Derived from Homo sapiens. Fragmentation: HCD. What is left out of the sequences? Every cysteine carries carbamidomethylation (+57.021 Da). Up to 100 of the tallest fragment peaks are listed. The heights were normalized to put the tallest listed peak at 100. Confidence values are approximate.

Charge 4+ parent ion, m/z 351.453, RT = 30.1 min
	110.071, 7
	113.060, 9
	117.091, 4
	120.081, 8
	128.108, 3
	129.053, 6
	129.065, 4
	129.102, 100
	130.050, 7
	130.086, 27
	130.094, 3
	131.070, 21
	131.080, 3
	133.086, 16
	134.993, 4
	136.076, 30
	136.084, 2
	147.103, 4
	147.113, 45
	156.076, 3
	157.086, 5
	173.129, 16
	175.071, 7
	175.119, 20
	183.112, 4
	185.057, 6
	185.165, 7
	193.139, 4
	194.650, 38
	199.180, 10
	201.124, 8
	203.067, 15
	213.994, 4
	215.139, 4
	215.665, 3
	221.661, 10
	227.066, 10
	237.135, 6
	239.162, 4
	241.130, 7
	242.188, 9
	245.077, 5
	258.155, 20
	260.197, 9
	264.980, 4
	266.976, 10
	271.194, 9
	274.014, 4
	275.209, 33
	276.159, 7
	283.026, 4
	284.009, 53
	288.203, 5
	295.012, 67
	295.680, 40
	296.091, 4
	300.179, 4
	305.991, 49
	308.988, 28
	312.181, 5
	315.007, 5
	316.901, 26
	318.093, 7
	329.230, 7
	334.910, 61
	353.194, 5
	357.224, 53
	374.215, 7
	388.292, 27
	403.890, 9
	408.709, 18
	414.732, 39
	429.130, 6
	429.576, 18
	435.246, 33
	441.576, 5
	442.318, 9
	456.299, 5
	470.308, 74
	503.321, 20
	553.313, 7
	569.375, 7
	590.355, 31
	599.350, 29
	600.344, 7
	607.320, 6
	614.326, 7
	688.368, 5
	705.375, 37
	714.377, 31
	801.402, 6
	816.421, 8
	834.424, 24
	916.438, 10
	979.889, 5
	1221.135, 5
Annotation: {"y(1)-H2O": 129.102, "y(1)-NH3": 130.086, "y(1)": 147.113, "y(3)^2": 194.650, "y(2)": 275.209, "y(5)^2": 295.680, "internal DSD": 318.093, "y(6)^2": 353.194, "y(3)": 388.292, "y(7)-H2O^2": 408.709, "y(4)": 503.321, "y(5)": 590.355, "y(6)": 705.375, "y(7)-H2O": 816.421, "y(7)": 834.424}
Peptide matches:
- VQKVLEDSDLKK at M+1, probability 0.70
- VQ[+0.9840]KVLEDSDLKK, probability 0.20
A deamidated peptide is hard to tell from a heavier isotope of the unmodified one.
Species: Homo sapiens